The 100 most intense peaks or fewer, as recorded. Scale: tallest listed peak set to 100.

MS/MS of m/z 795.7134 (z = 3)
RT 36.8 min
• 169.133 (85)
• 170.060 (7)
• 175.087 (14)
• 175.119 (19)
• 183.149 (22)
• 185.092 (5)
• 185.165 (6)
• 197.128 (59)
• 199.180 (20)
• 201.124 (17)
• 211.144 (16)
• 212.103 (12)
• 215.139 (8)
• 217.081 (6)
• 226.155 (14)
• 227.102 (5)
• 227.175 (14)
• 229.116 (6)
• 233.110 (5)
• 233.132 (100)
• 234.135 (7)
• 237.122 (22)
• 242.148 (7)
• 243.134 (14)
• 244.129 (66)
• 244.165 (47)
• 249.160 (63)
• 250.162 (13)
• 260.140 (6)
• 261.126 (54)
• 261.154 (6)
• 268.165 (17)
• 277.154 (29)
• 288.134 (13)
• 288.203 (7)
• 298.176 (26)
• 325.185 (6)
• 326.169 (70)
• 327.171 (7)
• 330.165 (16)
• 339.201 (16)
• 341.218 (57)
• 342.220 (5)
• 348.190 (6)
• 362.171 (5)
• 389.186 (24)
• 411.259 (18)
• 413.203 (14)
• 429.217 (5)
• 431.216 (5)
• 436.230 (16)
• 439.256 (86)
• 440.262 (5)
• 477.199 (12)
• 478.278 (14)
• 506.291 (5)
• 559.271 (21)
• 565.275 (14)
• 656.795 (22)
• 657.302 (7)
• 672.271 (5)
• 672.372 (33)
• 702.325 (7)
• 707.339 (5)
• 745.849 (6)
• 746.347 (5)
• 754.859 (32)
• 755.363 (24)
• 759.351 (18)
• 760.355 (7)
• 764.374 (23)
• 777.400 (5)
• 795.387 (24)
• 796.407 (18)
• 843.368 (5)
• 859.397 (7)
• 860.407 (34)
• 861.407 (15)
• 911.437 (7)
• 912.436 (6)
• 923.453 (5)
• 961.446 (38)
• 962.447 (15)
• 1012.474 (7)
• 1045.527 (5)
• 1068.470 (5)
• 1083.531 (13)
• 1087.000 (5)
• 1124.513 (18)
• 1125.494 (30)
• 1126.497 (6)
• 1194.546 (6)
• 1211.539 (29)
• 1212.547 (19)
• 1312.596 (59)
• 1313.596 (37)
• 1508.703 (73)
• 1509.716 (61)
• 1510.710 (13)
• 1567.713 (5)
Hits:
1. M[Oxidation]LTDLTWPVTSYTTGHEFNR 99%
Mods: oxidation on M1
Precursor mass error: +3.2 ppm
Protein match: Lysophospholipase NTE1 (NTE1, Q04958)
Protein's organism: Saccharomyces cerevisiae
Fragment assignments: 233.132 a2, 1508.703 y13, 1509.716 y13 iso1, 1312.596 y11, 197.128 b2-64, 261.126 b2, 961.446 y8, 1313.596 y11 iso1, 860.407 y7, 754.859 y13^2, 1211.539 y10, 298.176 b3-64, 755.363 y13^2 iso1, 656.795 y11^2, 1212.547 y10 iso1, 175.119 y1, 1124.513 y9, 759.351 y6, 330.165 int LTD, 436.230 y3, 861.407 y7 iso1, 962.447 y8 iso1, 565.275 y4, 413.203 b4-64, 1510.710 y13 iso2, 477.199 b4, 760.355 y6 iso1, 1012.474 y17^2, 657.302 y11^2 iso1, 234.135 a2 iso1, 702.325 y5, 859.397 b7-18, 745.849 y13-18^2, 746.347 y13-18^2 iso1, 843.368 y7-17, 362.171 b3

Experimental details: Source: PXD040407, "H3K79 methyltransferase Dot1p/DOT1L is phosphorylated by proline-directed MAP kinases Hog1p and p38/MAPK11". The analysed material came from Saccharomyces cerevisiae. The sample: material: purified Dot1p protein (gel band). Digestion enzyme: trypsin. Mass spectrometer: Q Exactive HF.